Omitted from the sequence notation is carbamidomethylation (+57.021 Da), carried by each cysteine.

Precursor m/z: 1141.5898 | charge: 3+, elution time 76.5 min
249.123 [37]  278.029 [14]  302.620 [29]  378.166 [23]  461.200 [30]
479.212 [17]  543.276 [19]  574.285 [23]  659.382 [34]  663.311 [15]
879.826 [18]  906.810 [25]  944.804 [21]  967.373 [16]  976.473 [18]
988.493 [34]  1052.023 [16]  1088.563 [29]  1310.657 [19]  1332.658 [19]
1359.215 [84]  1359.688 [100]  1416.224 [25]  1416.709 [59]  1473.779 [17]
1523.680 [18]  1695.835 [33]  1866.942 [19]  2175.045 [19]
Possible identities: {"TFETINPSTEKPIVAVYEASEKDVDTAVAAAR": "probable, 90%"}
Mods: none
Theoretical neutral mass: 3421.7253 Da
Matched intensity: 48%
Bonds covered: 10 of 31
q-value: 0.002
Fragment assignments: 659.382 (y7) | 988.493 (y10) | 1332.658 (y13) | 1695.835 (y16) | 1310.657 (y25(2+)) | 1359.215 (y26(2+)) | 1416.224 (y27(2+)) | 249.123 (b2) | 378.166 (b3) | 479.212 (b4) | 461.200 (b4-H2O) | 574.285 (b5-H2O) | 543.276 (internal PSTEK)

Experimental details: Sample source (organism): Aspergillus brasiliensis CBS 101740. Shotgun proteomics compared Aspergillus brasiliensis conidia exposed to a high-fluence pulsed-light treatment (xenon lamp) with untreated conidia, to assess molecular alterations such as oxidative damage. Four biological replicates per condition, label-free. Experimental condition: strain: CBS 101740; material: conidia; treatment: untreated control; dose: 0 J/cm2. The proteins had been digested by trypsin. The mass spectrometer used for acquisition was Q Exactive HF.